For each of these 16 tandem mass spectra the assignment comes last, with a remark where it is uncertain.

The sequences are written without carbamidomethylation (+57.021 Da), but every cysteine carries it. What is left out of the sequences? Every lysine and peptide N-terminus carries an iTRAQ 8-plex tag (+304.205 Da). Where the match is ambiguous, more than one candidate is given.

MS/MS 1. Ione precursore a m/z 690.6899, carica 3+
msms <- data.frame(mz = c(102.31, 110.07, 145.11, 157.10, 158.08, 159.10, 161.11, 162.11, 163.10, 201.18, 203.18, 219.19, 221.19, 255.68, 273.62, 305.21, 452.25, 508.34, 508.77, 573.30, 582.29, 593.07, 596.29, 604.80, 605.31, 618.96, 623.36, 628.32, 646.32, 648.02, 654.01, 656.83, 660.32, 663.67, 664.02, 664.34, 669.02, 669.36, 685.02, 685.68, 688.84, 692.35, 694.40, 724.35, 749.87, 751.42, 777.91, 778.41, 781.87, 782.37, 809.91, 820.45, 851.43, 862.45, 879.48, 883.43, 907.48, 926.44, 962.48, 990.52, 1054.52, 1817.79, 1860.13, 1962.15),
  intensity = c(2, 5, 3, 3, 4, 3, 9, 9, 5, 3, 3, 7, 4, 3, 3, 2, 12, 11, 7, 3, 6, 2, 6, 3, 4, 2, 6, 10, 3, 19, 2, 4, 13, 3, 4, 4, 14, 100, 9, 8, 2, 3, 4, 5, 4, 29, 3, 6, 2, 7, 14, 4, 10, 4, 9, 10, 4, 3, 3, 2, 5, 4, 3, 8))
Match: M(ox)PSLASM(ox)HQGADGK
Confidence: confident, 99%
Alternative assignments: none
Mods: oxidation on M1 and oxidation on M7 | Monoisotopic mass: 2069.0495 Da | Matched intensity: 56%
Annotated peaks: y2 at 508.34, y3 at 623.36, y4 at 694.40, y5 at 751.42, y6 at 879.48, y7++ at 508.77, y8++ at 582.29, y13++ at 809.91, b1 at 452.25, b5 at 820.45, b6 at 907.48, b7 at 1054.52, b8++ at 596.29, b9++ at 660.32, b10++ at 688.84, b11++ at 724.35, b12++ at 781.87, y6-NH3 at 862.45, y13-CH4SO++ at 777.91, b7-CH4SO at 990.52, p-CH4SO+++ at 669.36, p-NH3+++ at 685.02, H immonium at 110.07

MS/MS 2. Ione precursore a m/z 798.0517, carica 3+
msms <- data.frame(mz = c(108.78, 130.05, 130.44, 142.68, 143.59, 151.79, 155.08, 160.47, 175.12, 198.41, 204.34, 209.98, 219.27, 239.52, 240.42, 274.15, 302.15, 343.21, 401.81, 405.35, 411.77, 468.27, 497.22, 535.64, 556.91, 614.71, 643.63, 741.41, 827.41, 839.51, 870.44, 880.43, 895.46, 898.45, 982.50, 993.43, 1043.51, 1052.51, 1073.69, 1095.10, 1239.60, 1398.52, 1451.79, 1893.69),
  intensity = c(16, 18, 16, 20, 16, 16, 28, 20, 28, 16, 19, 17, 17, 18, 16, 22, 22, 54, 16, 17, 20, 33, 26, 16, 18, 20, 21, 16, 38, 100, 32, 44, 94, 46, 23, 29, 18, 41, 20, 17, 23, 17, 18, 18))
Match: none found

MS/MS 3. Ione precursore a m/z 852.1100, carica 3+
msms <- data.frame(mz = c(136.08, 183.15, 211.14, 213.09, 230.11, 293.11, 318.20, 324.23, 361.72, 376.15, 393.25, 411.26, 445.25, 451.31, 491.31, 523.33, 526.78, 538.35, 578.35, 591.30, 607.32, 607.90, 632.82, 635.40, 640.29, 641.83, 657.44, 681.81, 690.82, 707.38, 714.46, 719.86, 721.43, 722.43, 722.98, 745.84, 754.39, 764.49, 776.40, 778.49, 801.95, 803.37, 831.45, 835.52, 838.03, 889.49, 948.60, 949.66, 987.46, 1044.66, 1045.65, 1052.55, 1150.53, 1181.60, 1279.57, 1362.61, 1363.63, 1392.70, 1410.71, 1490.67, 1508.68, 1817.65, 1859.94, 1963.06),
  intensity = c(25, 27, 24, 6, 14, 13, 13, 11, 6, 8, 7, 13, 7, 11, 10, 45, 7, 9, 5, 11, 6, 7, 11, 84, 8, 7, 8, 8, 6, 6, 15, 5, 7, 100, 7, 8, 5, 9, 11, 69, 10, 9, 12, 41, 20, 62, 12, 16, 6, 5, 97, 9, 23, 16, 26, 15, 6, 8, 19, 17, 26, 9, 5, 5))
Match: SVSES(ph)IYETQPLISPSK via the M+1 peak
Confidence: confident, 98%
Alternative assignments: none
Mods: phosphorylation on S5 | Monoisotopic mass: 2552.3236 Da | Matched intensity: 70%
Annotated peaks: y1 at 451.31, y2 at 538.35, y3 at 635.40, y3++ at 318.20, y4 at 722.43, y4++ at 361.72, y5 at 835.52, y6 at 948.60, y7 at 1045.65, y7++ at 523.33, b2 at 491.31, b4 at 707.38, b6 at 987.46, b7 at 1150.53, b8 at 1279.57, b10 at 1508.68, b5-H3PO4 at 776.40, b6-H3PO4 at 889.49, b7-H3PO4 at 1052.55, b8-H3PO4 at 1181.60, b9-H2O at 1362.61, b10-H3PO4 at 1410.71, b10-H2O at 1490.67, int PL-CO at 183.15, int PL at 211.14, int TQ at 230.11, int YE at 293.11, int PLI at 324.23, int PLIS at 411.26, Y immonium at 136.08, b9-H2O M+1 at 1363.63

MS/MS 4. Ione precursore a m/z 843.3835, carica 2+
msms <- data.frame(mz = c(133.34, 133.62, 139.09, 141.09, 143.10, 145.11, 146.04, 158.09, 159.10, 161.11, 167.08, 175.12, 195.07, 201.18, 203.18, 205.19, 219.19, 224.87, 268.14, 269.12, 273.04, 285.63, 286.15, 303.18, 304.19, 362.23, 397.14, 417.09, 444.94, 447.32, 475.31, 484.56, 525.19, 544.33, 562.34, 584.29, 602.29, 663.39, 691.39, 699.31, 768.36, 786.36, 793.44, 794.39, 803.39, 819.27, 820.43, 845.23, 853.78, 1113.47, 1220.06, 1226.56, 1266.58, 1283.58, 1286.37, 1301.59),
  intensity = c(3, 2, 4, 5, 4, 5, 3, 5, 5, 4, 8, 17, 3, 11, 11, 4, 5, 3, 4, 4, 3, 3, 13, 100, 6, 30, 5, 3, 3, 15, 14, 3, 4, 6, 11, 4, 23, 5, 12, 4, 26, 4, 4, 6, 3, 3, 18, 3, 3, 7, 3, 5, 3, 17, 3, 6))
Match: GLSEEPS(ph)PSDQR
Confidence: confident, 98%
Alternative assignments: none
Mods: phosphorylation on S7 | Monoisotopic mass: 1684.7612 Da | Matched intensity: 65%
Annotated peaks: y1 at 175.12, y2 at 303.18, y5 at 602.29, b1 at 362.23, b2 at 475.31, b3 at 562.34, b4 at 691.39, b5 at 820.43, y1-NH3 at 158.09, y2-NH3 at 286.15, y7-H3PO4 at 768.36, y10-H3PO4 at 1113.47, y11-H3PO4 at 1226.56, b3-H2O at 544.33, a2 at 447.32, a4 at 663.39, p-H3PO4++ at 794.39, y2 M+1 at 304.19

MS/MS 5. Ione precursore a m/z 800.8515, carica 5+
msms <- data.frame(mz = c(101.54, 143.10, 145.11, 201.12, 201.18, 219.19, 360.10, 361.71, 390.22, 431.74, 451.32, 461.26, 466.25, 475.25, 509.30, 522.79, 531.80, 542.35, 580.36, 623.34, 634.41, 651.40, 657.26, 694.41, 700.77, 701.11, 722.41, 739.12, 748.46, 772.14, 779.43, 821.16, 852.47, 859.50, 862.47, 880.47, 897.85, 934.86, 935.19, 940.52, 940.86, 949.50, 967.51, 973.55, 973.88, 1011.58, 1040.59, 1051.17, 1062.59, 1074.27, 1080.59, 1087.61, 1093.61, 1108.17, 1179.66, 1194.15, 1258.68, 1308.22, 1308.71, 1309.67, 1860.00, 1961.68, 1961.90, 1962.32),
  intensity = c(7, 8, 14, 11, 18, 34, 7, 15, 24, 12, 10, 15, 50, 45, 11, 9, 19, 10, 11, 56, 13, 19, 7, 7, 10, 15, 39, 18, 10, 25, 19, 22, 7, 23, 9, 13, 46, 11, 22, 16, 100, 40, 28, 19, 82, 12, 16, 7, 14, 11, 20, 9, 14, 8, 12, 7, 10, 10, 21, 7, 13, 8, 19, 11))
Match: GFNVGTSLVEDDFVDTAKEVLAKAEK via the M+1 peak
Confidence: confident, 99%
Alternative assignments: none
Mods: only the fixed ones | Monoisotopic mass: 3998.2287 Da | Matched intensity: 62%
Annotated peaks: y1 at 451.32, y2 at 580.36, y3 at 651.40, y4++ at 542.35, y6++ at 634.41, y8++ at 748.46, y11+++ at 700.77, y12++ at 1108.17, y12+++ at 739.12, y13+++ at 772.14, y14+++ at 821.16, y15+++ at 859.50, y16+++ at 897.85, y17+++ at 940.86, y18+++ at 973.88, y19+++ at 1011.58, y20+++ at 1040.59, y21+++ at 1074.27, b2 at 509.30, b3 at 623.34, b4 at 722.41, b5 at 779.43, b6 at 880.47, b7 at 967.51, b8 at 1080.59, b9 at 1179.66, b10 at 1308.71, b6-H2O at 862.47, b7-H2O at 949.50, b8-H2O at 1062.59, a4 at 694.41, int SL at 201.12, int EDD at 360.10, y11+++ M+1 at 701.11

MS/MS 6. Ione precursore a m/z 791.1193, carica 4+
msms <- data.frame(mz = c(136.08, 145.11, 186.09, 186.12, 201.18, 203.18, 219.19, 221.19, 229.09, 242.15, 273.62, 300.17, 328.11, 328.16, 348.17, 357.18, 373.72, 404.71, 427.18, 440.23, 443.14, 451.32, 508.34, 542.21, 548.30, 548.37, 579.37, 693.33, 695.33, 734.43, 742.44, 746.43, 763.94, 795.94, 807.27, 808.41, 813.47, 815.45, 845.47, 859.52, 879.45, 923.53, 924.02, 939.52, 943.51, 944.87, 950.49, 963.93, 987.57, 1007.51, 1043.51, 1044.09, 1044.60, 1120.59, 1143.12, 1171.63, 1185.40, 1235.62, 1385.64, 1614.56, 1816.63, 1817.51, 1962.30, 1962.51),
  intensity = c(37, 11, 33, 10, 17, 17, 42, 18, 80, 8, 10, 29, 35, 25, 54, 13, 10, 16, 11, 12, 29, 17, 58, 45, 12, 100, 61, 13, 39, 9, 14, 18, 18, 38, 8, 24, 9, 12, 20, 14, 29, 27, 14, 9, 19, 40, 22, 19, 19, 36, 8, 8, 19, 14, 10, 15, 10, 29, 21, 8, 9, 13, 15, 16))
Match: ENM(ox)IAAGLDPDDVDPDDDSNYAGK
Confidence: confident, 99%
Alternative assignments: none
Mods: oxidation on M3 | Monoisotopic mass: 3160.4604 Da | Matched intensity: 43%
Annotated peaks: y1 at 451.32, y2 at 508.34, y3 at 579.37, y4 at 742.44, y6 at 943.51, y10 at 1385.64, y10++ at 693.33, y15++ at 963.93, b2 at 548.30, b3 at 695.33, b4 at 808.41, b5 at 879.45, b6 at 950.49, b7 at 1007.51, b8 at 1120.59, b9 at 1235.62, b5-CH4SO at 815.45, b9-CH4SO at 1171.63, int AGL at 242.15, int DPD at 328.11, int AGLD at 357.18, int PDDV at 427.18, int DPDD at 443.14, int PDDVD at 542.21, Y immonium at 136.08

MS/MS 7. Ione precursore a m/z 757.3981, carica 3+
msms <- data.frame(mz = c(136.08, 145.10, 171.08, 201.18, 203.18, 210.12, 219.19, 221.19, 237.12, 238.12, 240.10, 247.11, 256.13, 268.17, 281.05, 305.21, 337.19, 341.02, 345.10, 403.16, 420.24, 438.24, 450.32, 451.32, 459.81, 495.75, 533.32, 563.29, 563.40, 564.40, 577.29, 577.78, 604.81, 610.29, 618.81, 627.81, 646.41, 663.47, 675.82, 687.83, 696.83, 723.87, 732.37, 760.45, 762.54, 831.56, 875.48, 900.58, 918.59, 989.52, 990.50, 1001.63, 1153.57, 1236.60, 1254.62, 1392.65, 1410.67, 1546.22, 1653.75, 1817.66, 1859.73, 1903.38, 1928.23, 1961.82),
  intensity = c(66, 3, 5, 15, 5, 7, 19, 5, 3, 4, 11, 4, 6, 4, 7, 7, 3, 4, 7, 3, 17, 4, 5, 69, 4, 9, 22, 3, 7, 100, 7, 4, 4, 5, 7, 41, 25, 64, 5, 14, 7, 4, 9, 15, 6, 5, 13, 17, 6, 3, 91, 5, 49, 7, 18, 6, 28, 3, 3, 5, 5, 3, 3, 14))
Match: DLLNDDYTSS(ph)VVLK
Confidence: fairly confident, 90%
Alternative assignments: DLLNDDYTS(ph)SVVLK [doubtful, 5%]
The peaks do not settle the modification site.
Mods: phosphorylation on S10 | Monoisotopic mass: 2269.1704 Da | Matched intensity: 66%
Annotated peaks for the first candidate: y1 at 451.32, y2 at 564.40, y3 at 663.47, y4 at 762.54, b1 at 420.24, b2 at 533.32, b3 at 646.41, b4 at 760.45, b5 at 875.48, b6 at 990.50, b7 at 1153.57, b8 at 1254.62, y5-H3PO4 at 831.56, y6-H3PO4 at 918.59, b8-H2O at 1236.60, b10-H3PO4 at 1410.67, int NDD at 345.10, Y immonium at 136.08, cleaved tag at 305.21

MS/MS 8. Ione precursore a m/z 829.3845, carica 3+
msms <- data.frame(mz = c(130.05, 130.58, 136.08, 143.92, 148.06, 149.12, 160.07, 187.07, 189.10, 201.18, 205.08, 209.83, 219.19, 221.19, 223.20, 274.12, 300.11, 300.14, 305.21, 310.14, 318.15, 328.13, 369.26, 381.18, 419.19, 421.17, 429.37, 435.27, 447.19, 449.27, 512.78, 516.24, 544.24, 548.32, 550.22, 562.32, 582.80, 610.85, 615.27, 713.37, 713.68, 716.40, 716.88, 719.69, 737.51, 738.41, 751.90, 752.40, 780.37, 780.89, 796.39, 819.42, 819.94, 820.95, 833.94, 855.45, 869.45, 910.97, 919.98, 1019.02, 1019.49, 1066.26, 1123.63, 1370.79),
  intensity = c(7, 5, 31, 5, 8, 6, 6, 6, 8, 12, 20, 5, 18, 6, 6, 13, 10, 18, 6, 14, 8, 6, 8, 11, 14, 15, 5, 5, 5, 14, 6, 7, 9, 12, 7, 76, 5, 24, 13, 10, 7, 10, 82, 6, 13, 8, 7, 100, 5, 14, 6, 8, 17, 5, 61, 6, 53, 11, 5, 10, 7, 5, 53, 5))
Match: KCPEPPDAYATES(ph)FGE
Confidence: fairly confident, 95%
Alternative assignments: KCPEPPDAYAT(ph)ESFGE [doubtful, 5%]
The peaks do not settle the modification site.
Mods: phosphorylation on S13 | Monoisotopic mass: 2485.1334 Da | Matched intensity: 67%
Annotated peaks for the first candidate: y1 at 148.06, y2 at 205.08, b1 at 737.51, b1++ at 369.26, b2++ at 449.27, b4 at 1123.63, b4++ at 562.32, b5++ at 610.85, b7++ at 716.88, b8++ at 752.40, b9++ at 833.94, b10++ at 869.45, b11++ at 919.98, y1-H2O at 130.05, y2-H2O at 187.07, y4-H3PO4 at 421.17, y5-H3PO4 at 550.22, b11-H2O++ at 910.97, b13-H3PO4++ at 1019.02, int PPD at 310.14, int PPDA at 381.18, int PPDAY at 544.24, int PPDAYA at 615.27, Y immonium at 136.08, cleaved tag at 305.21

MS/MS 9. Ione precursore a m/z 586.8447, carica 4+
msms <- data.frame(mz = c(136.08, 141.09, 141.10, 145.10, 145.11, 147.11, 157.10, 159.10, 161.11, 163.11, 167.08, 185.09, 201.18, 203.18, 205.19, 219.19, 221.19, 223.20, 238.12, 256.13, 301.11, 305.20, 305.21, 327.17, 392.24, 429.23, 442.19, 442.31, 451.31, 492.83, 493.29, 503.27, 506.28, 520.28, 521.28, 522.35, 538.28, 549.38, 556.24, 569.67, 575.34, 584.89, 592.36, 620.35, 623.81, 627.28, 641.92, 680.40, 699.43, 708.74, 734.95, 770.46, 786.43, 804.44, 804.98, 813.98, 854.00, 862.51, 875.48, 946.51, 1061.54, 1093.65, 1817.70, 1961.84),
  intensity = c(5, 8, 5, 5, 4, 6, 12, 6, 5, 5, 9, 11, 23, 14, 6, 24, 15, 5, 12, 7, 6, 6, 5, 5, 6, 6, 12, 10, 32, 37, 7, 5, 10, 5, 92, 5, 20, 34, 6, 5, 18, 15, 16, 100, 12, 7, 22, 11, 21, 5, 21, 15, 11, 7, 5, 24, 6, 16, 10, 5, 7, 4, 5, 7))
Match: SEVPSAADNALTKK via the M+1 peak
Confidence: confident, 99%
Alternative assignments: none
Mods: only the fixed ones | Monoisotopic mass: 2342.3574 Da | Matched intensity: 72%
Annotated peaks: y1 at 451.31, y2++ at 442.31, y3++ at 492.83, y4++ at 549.38, y5++ at 584.89, y6++ at 641.92, y7++ at 699.43, y8++ at 734.95, y9++ at 770.46, y10++ at 813.98, y11++ at 862.51, y11+++ at 575.34, b1 at 392.24, b2 at 521.28, b3 at 620.35, b5 at 804.44, b6 at 875.48, b7 at 946.51, b8 at 1061.54, y10-H2O++ at 804.98, y11-NH3++ at 854.00, b2-H2O at 503.27, b5-H2O at 786.43, a2 at 493.29, a3 at 592.36, int PS-CO at 157.10, int PS-H2O at 167.08, int PS at 185.09, int PSA-H2O at 238.12, int PSA at 256.13, int ADN at 301.11, int PSAA at 327.17, int PSAAD at 442.19, int PSAADN at 556.24, cleaved tag at 305.21

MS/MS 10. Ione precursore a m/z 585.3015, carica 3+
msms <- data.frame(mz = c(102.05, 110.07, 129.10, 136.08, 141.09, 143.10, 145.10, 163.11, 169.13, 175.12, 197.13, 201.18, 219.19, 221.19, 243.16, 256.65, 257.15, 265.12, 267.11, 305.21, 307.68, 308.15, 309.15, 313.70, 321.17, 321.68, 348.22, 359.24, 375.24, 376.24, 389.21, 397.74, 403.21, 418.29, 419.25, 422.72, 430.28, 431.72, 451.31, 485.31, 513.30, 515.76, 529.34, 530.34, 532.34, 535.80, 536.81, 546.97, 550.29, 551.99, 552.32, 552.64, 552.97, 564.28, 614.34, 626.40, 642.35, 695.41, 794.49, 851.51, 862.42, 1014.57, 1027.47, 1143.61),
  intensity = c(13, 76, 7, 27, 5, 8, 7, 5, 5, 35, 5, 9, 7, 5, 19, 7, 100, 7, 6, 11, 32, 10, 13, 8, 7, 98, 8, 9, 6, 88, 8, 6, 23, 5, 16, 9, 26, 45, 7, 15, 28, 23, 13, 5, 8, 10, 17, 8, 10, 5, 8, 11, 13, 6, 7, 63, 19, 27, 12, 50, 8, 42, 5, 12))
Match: no confident match

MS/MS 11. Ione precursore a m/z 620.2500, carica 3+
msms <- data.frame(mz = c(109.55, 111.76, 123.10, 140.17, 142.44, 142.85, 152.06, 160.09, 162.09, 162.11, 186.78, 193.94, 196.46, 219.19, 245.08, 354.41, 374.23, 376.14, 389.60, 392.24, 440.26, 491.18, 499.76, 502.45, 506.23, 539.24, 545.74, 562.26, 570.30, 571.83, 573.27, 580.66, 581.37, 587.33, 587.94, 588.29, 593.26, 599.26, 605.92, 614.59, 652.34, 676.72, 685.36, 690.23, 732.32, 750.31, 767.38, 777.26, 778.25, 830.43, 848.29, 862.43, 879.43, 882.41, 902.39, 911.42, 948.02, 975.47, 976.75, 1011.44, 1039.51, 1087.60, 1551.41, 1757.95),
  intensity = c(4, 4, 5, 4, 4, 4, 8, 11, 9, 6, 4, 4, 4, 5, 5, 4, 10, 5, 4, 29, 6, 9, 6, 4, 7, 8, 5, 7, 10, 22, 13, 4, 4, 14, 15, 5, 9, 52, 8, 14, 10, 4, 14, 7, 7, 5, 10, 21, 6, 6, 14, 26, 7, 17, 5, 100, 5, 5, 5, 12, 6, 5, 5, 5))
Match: SPYDDEASNM(ox)S(ph)SR
Confidence: tentative, 60%
Alternative assignments: SPYDDEASNM(ox)SS(ph)R [doubtful, 35%]
The peaks do not settle the modification site.
Annotated peaks for the first candidate: y5 at 690.23, y6 at 777.26, y7 at 848.29, b1 at 392.24, b3 at 652.34, b4 at 767.38, b5 at 882.41, b6 at 1011.44, y7-H3PO4 at 750.31, y11-H2O++ at 676.72, int PYD at 376.14, int PYDD at 491.18, y6 M+1 at 778.25

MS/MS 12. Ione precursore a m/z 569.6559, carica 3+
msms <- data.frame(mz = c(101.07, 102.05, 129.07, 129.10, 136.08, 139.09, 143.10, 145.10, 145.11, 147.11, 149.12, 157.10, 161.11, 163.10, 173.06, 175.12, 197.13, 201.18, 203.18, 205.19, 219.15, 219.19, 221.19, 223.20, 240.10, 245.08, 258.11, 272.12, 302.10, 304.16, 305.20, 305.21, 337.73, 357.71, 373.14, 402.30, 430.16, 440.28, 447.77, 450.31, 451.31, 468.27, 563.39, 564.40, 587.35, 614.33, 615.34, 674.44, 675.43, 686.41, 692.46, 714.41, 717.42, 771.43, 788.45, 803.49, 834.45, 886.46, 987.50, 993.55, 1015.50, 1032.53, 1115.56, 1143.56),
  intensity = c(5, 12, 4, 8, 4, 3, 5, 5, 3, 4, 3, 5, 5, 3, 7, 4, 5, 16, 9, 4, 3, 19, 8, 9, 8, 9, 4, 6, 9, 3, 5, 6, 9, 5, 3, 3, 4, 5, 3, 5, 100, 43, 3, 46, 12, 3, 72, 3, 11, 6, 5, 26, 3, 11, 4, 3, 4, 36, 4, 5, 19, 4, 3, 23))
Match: YFVGDEQIK
Confidence: confident, 99%
Alternative assignments: none
Mods: only the fixed ones | Monoisotopic mass: 1705.9500 Da | Matched intensity: 76%
Annotated peaks: y1 at 451.31, y2 at 564.40, y3 at 692.46, y6 at 993.55, b1 at 468.27, b2 at 615.34, b3 at 714.41, b4 at 771.43, b5 at 886.46, b6 at 1015.50, b7 at 1143.56, y3-H2O at 674.44, y3-NH3 at 675.43, y4-H2O at 803.49, a1 at 440.28, a2 at 587.35, a3 at 686.41, a6 at 987.50, a7 at 1115.56, int VG-CO at 129.10, int VG at 157.10, int GD at 173.06, int EQ-H2O at 240.10, int DE at 245.08, int EQ at 258.11, int VGD at 272.12, int GDE at 302.10, int FVG at 304.16, int DEQ at 373.14, int GDEQ at 430.16, Q immonium at 101.07, E immonium at 102.05, Y immonium at 136.08, cleaved tag at 305.21

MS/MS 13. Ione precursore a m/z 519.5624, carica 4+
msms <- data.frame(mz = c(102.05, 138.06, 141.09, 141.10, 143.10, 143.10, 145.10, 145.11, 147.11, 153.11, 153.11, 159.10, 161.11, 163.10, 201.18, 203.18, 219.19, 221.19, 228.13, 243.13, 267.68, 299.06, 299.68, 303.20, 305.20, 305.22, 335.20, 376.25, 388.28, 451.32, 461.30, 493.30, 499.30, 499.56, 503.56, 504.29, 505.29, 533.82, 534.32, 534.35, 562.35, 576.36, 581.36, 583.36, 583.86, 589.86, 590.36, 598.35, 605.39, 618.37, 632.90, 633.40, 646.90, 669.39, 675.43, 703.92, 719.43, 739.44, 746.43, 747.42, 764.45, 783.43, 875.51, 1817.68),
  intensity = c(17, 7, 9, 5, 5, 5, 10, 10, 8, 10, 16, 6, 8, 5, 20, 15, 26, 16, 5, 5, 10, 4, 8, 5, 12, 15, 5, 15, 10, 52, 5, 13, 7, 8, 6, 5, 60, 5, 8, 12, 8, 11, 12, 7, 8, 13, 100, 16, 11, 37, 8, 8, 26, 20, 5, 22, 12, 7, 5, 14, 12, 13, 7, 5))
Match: AELEKLNAM(ox)K
Confidence: confident, 99%
Alternative assignments: none
Mods: oxidation on M9 | Monoisotopic mass: 2074.2224 Da | Matched intensity: 60%
Annotated peaks: y1 at 451.32, y2 at 598.35, y2++ at 299.68, y3 at 669.39, y3++ at 335.20, y4 at 783.43, b1 at 376.25, b2 at 505.29, b3 at 618.37, b4 at 747.42, b5++ at 590.36, b6++ at 646.90, b7++ at 703.92, b8++ at 739.44, y2-CH4SO at 534.35, y2-CH4SO++ at 267.68, y3-CH4SO at 605.39, y3-CH4SO++ at 303.20, b5-H2O++ at 581.36, a4 at 719.43, p-CH4SO++++ at 503.56, int LN at 228.13, int EL at 243.13, int EK at 562.35, int LEK at 675.43, E immonium at 102.05, cleaved tag at 305.22

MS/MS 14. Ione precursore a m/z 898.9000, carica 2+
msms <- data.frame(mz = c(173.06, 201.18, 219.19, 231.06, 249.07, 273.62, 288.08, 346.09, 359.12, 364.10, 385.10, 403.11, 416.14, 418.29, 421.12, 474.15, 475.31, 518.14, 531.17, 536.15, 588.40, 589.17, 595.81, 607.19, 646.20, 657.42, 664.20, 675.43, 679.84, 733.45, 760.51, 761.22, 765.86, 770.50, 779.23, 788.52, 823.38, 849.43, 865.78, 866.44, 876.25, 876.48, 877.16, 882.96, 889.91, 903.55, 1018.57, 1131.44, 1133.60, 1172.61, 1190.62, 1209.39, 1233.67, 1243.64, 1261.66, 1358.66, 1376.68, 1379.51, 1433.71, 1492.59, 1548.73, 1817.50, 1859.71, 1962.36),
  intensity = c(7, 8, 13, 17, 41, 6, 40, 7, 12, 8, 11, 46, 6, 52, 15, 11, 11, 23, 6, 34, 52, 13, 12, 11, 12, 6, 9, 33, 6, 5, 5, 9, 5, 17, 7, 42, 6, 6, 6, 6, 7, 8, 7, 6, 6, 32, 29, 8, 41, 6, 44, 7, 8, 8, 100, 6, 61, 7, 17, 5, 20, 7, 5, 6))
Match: LGLSIDDDGADGDDD
Confidence: confident, 99%
Alternative assignments: none
Mods: only the fixed ones | Monoisotopic mass: 1795.7903 Da | Matched intensity: 85%
Annotated peaks: y2 at 249.07, y3 at 364.10, y4 at 421.12, y5 at 536.15, y6 at 607.19, y7 at 664.20, y8 at 779.23, y12 at 1209.39, y14 at 1379.51, b1 at 418.29, b2 at 475.31, b3 at 588.40, b4 at 675.43, b5 at 788.52, b6 at 903.55, b7 at 1018.57, b8 at 1133.60, b9 at 1190.62, b10 at 1261.66, b11 at 1376.68, b12 at 1433.71, b13 at 1548.73, y2-H2O at 231.06, y3-H2O at 346.09, y4-H2O at 403.11, y5-H2O at 518.14, y6-H2O at 589.17, y7-H2O at 646.20, y8-H2O at 761.22, y9-H2O at 876.25, b4-H2O at 657.42, b5-H2O at 770.50, b9-H2O at 1172.61, b10-H2O at 1243.64, b11-H2O at 1358.66, a5 at 760.51, a10 at 1233.67, p-H2O++ at 889.91, int DG at 173.06, int DDG at 288.08, int DDGA at 359.12

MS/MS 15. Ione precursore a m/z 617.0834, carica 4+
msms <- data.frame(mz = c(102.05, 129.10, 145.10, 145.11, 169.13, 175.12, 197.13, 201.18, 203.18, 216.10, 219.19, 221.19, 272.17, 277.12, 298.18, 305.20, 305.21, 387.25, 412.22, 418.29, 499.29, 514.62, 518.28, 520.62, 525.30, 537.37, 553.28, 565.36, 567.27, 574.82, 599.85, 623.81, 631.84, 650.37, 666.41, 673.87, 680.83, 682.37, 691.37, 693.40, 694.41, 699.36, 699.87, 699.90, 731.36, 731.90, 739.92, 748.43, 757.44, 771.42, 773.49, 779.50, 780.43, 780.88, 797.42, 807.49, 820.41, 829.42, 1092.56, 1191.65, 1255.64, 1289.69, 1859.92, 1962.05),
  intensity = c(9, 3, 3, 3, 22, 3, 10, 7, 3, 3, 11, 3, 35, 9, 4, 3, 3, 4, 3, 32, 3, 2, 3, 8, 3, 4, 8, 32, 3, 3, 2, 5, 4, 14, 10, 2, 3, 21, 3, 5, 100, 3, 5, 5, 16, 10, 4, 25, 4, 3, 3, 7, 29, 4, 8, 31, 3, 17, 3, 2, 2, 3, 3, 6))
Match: LFELPVTNLM(ox)DKS(ph)PR via the M+1 peak
Confidence: confident, 99%
Alternative assignments: none
Mods: oxidation on M10 and phosphorylation on S13 | Monoisotopic mass: 2463.3058 Da | Matched intensity: 78%
Annotated peaks: y1 at 175.12, y2 at 272.17, y6++ at 567.27, y7++ at 623.81, y8++ at 680.83, y9++ at 731.36, y10++ at 780.88, y11++ at 829.42, y11+++ at 553.28, b1 at 418.29, b2 at 565.36, b3 at 694.41, b4 at 807.49, y4-H3PO4 at 773.49, y4-H3PO4++ at 387.25, y6-H3PO4++ at 518.28, y7-H3PO4++ at 574.82, y8-H3PO4++ at 631.84, y9-H3PO4++ at 682.37, y9-CH4SO++ at 699.36, y10-H3PO4++ at 731.90, y11-H3PO4++ at 780.43, y11-CH4SO++ at 797.42, y11-H2O++ at 820.41, a2 at 537.37, a3 at 666.41, a4 at 779.50, int PV-CO at 169.13, int PV at 197.13, int TN at 216.10, int FE at 277.12, int PVT at 298.18, int PVTN at 412.22, int PVTNL at 525.30, E immonium at 102.05, cleaved tag at 305.21, y9-CH4SO++ M+1 at 699.87

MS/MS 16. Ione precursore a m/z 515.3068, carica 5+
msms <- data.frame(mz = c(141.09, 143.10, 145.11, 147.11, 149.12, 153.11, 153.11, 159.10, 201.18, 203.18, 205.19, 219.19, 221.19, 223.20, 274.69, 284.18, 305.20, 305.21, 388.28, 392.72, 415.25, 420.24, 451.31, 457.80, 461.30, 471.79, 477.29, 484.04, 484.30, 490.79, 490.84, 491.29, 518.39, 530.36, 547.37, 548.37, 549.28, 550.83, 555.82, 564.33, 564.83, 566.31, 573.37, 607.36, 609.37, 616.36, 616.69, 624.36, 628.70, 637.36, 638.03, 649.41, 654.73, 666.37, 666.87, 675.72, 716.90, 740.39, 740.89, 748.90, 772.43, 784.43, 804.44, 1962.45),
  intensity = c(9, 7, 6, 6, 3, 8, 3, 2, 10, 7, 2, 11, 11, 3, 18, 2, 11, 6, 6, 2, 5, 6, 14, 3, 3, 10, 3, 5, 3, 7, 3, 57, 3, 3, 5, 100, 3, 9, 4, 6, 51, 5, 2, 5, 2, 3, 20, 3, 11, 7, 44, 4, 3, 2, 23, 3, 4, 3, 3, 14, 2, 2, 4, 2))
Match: DEKFFGM(ox)KIPK
Confidence: confident, 99%
Alternative assignments: none
Mods: oxidation on M7 | Monoisotopic mass: 2571.5169 Da | Matched intensity: 58%
Annotated peaks: y1 at 451.31, y2 at 548.37, y2++ at 274.69, y6++ at 649.41, b1 at 420.24, b2 at 549.28, b3++ at 491.29, b4++ at 564.83, b6++ at 666.87, b7++ at 740.39, b8+++ at 638.03, b9+++ at 675.72, y2-H2O at 530.36, b4-H2O++ at 555.82, int GM(ox)K at 637.36, int FGM(ox)K at 784.43, cleaved tag at 305.21, b7++ M+1 at 740.89

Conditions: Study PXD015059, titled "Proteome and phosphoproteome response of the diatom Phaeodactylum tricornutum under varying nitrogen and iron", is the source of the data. The sample was prepared from Phaeodactylum tricornutum. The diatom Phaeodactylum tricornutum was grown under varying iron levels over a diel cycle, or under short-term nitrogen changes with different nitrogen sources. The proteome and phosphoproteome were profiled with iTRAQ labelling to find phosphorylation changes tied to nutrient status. Mass spectrometer used: LTQ Orbitrap Velos.